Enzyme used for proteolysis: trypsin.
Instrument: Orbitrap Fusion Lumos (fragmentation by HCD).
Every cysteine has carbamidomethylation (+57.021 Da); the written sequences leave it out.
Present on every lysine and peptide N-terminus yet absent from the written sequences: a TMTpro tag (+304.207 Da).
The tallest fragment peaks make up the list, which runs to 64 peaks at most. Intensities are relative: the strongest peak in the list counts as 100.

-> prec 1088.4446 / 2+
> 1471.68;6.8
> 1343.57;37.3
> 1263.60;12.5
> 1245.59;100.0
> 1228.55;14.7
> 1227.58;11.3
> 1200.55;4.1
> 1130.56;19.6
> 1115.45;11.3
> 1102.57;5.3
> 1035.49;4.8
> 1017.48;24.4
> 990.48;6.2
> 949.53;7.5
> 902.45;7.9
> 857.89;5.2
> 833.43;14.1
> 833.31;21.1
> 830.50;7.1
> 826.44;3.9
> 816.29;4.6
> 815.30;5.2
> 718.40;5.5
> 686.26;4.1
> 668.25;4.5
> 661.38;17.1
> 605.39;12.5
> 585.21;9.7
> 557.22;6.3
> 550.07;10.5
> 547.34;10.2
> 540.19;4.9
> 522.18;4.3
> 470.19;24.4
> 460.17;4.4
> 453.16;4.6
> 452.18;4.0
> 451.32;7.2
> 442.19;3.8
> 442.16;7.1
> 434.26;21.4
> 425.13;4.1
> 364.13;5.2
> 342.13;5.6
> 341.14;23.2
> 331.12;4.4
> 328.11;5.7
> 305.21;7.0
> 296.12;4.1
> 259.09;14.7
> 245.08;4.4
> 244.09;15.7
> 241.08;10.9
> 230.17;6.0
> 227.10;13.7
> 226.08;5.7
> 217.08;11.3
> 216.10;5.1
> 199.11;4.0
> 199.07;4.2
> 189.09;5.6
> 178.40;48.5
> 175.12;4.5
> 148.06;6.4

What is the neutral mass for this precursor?
First m/z − 1.00728, then × 2: 2174.875 Da.

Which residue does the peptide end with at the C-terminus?
The residue is glutamate (E).

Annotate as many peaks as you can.
148.06 -> y(1) +E, 364.13 -> y(3) +SE, 833.31 -> y(7), 434.26 -> b(1) +E, 547.34 -> b(2) +L, 661.38 -> b(3) +N, 718.40 -> b(4) +G, 833.43 -> b(5) +D, 1115.45 -> b(7) +S(+79.97)D, 1343.57 -> b(9) +LD, 259.09 -> y(2)-H2O, 815.30 -> y(7)-H2O, 816.29 -> y(7)-NH3, 902.45 -> b(6)-H3PO4, 1017.48 -> b(7)-H3PO4, 1130.56 -> b(8)-H3PO4, 1245.59 -> b(9)-H3PO4, 1471.68 -> b(11)-H3PO4, 189.09 -> ES-CO internal, 199.07 -> ES-H2O internal, 199.11 -> PE-CO internal, 216.10 -> EN-CO internal, 217.08 -> ES internal, 226.08 -> EN-H2O internal, 227.10 -> PE internal, 244.09 -> EN internal, 331.12 -> NES internal, 341.14 -> PEN internal, 342.13 -> DPE internal, 460.17 -> ENES internal, 470.19 -> PENE internal, 557.22 -> PENES internal, 686.26 -> PENESE internal, 305.21 -> whole tag

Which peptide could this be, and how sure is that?
* ELNGDS(+79.97)DLDPENESEE, high, 99%

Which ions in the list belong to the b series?
b1, b2, b3, b4, b5, b7 and b9.

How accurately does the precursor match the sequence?
Against the calculated m/z of 1088.4423, the error is +2.1 ppm.

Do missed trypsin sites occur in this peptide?
No.